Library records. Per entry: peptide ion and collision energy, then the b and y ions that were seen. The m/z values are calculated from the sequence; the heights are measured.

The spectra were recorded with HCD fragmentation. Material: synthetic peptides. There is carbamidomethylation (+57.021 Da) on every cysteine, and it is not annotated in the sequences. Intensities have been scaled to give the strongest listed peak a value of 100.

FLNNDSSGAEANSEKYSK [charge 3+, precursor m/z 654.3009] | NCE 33
<peaks>
1. 147.113 = 19 "y1"
2. 234.145 = 13 "y2"
3. 261.160 = 21 "b2"
4. 397.208 = 15 "y3"
5. 463.733 = 7 "y8(2+)"
6. 563.772 = 7 "y10(2+)"
7. 592.283 = 10 "y11(2+)"
8. 654.346 = 100 "y5"
9. 679.315 = 13 "y13(2+)"
10. 736.829 = 10 "y14(2+)"
11. 741.378 = 15 "y6"
12. 793.850 = 18 "y15(2+)"
13. 850.872 = 27 "y16(2+)"
14. 855.421 = 24 "y7"
15. 907.895 = 6 "b17(2+)"
16. 926.458 = 21 "y8"
17. 1055.500 = 17 "y9"
18. 1183.559 = 17 "y11"
19. 1270.591 = 7 "y12"
</peaks>

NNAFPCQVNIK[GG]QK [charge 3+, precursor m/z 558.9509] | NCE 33
<peaks>
1. 147.113 = 17 "y1"
2. 229.093 = 48 "b2"
3. 275.171 = 12 "y2"
4. 300.130 = 47 "b3"
5. 372.722 = 2 "y5(2+)"
6. 447.199 = 19 "b4"
7. 517.309 = 49 "y3"
8. 544.251 = 5 "b5"
9. 566.301 = 8 "y8(2+)"
10. 614.827 = 100 "y9(2+)"
11. 630.393 = 24 "y4"
12. 688.361 = 18 "y10(2+)"
13. 704.282 = 3 "b6"
14. 744.436 = 84 "y5"
15. 843.505 = 30 "y6"
16. 971.563 = 19 "y7"
17. 1131.594 = 12 "y8"
18. 1228.647 = 11 "y9"
</peaks>

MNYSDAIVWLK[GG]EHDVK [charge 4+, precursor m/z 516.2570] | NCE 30
<peaks>
1. 147.113 = 19 "y1"
2. 246.091 = 11 "b2"
3. 246.181 = 30 "y2"
4. 361.208 = 4 "y3"
5. 409.154 = 4 "b3"
6. 423.231 = 6 "y9(3+)"
7. 435.227 = 6 "y6(2+)"
8. 491.769 = 33 "y7(2+)"
9. 498.267 = 6 "y4"
10. 584.809 = 100 "y8(2+)"
11. 611.213 = 13 "b5"
12. 627.310 = 13 "y5"
13. 634.343 = 84 "y9(2+)"
14. 682.250 = 34 "b6"
15. 690.885 = 6 "y10(2+)"
16. 726.404 = 5 "y11(2+)"
17. 783.917 = 4 "y12(2+)"
18. 795.334 = 15 "b7"
19. 827.433 = 11 "y13(2+)"
20. 869.448 = 24 "y6"
21. 982.532 = 23 "y7"
22. 1168.611 = 4 "y8"
</peaks>

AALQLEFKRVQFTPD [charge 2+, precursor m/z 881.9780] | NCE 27
<peaks>
1. 143.081 = 3 "b2"
2. 231.098 = 66 "y2"
3. 256.166 = 16 "b3"
4. 332.145 = 19 "y3"
5. 384.224 = 21 "b4"
6. 479.214 = 3 "y4"
7. 497.308 = 12 "b5"
8. 607.272 = 2 "y5"
9. 626.351 = 11 "b6"
10. 642.875 = 10 "b11(2+)"
11. 690.370 = 6 "y11(2+)"
12. 716.409 = 19 "b12(2+)"
13. 754.399 = 16 "y12(2+)"
14. 766.933 = 100 "b13(2+)"
15. 773.419 = 7 "b7"
16. 810.941 = 21 "y13(2+)"
17. 815.459 = 7 "b14(2+)"
18. 846.459 = 5 "y14(2+)"
19. 862.442 = 18 "y7"
20. 990.537 = 12 "y8"
21. 1057.615 = 7 "b9"
22. 1137.605 = 21 "y9"
23. 1156.684 = 9 "b10"
24. 1266.648 = 23 "y10"
25. 1284.742 = 8 "b11"
26. 1379.732 = 16 "y11"
27. 1431.811 = 8 "b12"
28. 1507.790 = 3 "y12"
29. 1532.858 = 13 "b13"
</peaks>

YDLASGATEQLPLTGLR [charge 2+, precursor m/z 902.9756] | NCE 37
<peaks>
1. 175.119 = 31 "y1"
2. 279.098 = 63 "b2"
3. 288.203 = 4 "y2"
4. 345.224 = 17 "y3"
5. 392.182 = 21 "b3"
6. 446.272 = 13 "y4"
7. 463.219 = 3 "b4"
8. 559.356 = 2 "y5"
9. 656.409 = 100 "y6"
10. 678.309 = 3 "b7"
11. 769.493 = 24 "y7"
12. 897.552 = 27 "y8"
13. 1026.594 = 23 "y9"
14. 1127.642 = 43 "y10"
15. 1198.679 = 18 "y11"
16. 1255.700 = 37 "y12"
17. 1342.733 = 55 "y13"
18. 1413.770 = 20 "y14"
</peaks>

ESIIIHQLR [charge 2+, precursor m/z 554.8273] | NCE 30
<peaks>
1. 175.119 = 22 "y1"
2. 217.082 = 14 "b2"
3. 277.164 = 10 "y4(2+)"
4. 288.203 = 9 "y2"
5. 330.166 = 29 "b3"
6. 333.706 = 13 "y5(2+)"
7. 390.248 = 23 "y6(2+)"
8. 416.262 = 23 "y3"
9. 443.250 = 14 "b4"
10. 446.790 = 18 "y7(2+)"
11. 490.306 = 14 "y8(2+)"
12. 553.320 = 97 "y4"
13. 666.405 = 100 "y5"
14. 693.393 = 1 "b6"
15. 779.489 = 61 "y6"
16. 821.452 = 2 "b7"
17. 892.573 = 13 "y7"
18. 979.605 = 2 "y8"
</peaks>

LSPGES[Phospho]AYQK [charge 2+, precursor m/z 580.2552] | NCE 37
<peaks>
1. 147.113 = 100 "y1"
2. 201.123 = 44 "b2"
3. 275.171 = 29 "y2"
4. 438.235 = 37 "y3"
5. 480.197 = 76 "y8(2+)"
6. 509.272 = 27 "y4"
7. 959.387 = 11 "y8"
</peaks>

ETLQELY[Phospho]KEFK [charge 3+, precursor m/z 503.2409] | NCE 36
<peaks>
1. 147.113 = 63 "y1"
2. 231.098 = 5 "b2"
3. 294.181 = 100 "y2"
4. 397.678 = 26 "y5(2+)"
5. 423.224 = 23 "y3"
6. 454.220 = 50 "y6(2+)"
7. 518.741 = 12 "y7(2+)"
8. 551.319 = 34 "y4"
9. 582.770 = 5 "y8(2+)"
10. 639.312 = 13 "y9(2+)"
11. 689.836 = 2 "y10(2+)"
12. 714.367 = 2 "b6"
13. 794.348 = 73 "y5"
14. 907.432 = 47 "y6"
15. 1036.475 = 17 "y7"
</peaks>

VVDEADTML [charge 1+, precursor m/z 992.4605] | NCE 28
<peaks>
1. 199.144 = 28 "b2"
2. 263.142 = 13 "y2"
3. 314.171 = 42 "b3"
4. 443.214 = 53 "b4"
5. 514.251 = 49 "b5"
6. 629.278 = 73 "b6"
7. 730.325 = 100 "b7"
8. 861.366 = 32 "b8"
</peaks>

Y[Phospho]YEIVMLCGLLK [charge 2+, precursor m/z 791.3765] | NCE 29
<peaks>
1. 147.113 = 4 "y1"
2. 260.197 = 5 "y2"
3. 373.281 = 2 "y3"
4. 407.100 = 75 "b2"
5. 430.302 = 10 "y4"
6. 536.143 = 32 "b3"
7. 590.333 = 21 "y5"
8. 649.227 = 14 "b4"
9. 703.417 = 28 "y6"
10. 748.295 = 8 "b5"
11. 834.458 = 79 "y7"
12. 879.336 = 3 "b6"
13. 933.526 = 100 "y8"
14. 1046.610 = 45 "y9"
15. 1175.653 = 30 "y10"
</peaks>

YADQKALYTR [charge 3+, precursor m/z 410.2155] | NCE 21
<peaks>
1. 175.119 = 3 "y1"
2. 220.119 = 3 "y3(2+)"
3. 235.108 = 16 "b2"
4. 276.167 = 6 "y2"
5. 339.166 = 3 "b6(2+)"
6. 350.135 = 7 "b3"
7. 376.227 = 5 "y6(2+)"
8. 395.708 = 3 "b7(2+)"
9. 439.230 = 23 "y3"
10. 440.256 = 17 "y7(2+)"
11. 497.769 = 74 "y8(2+)"
12. 533.288 = 100 "y9(2+)"
13. 552.314 = 15 "y4"
14. 606.288 = 2 "b5"
15. 623.351 = 19 "y5"
16. 677.325 = 4 "b6"
17. 751.446 = 6 "y6"
18. 790.409 = 1 "b7"
</peaks>

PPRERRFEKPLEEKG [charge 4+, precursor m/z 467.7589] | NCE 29
<peaks>
1. 204.134 = 15 "y2"
2. 333.177 = 6 "y3"
3. 336.682 = 6 "y6(2+)"
4. 356.861 = 6 "b8(3+)"
5. 399.560 = 10 "b9(3+)"
6. 463.593 = 7 "y11(3+)"
7. 469.605 = 10 "b11(3+)"
8. 470.267 = 5 "b7(2+)"
9. 480.257 = 8 "b4"
10. 506.607 = 4 "y12(3+)"
11. 512.620 = 71 "b12(3+)"
12. 555.634 = 100 "b13(3+)"
13. 598.332 = 3 "b14(3+)"
14. 598.836 = 7 "b9(2+)"
15. 672.356 = 6 "y6"
</peaks>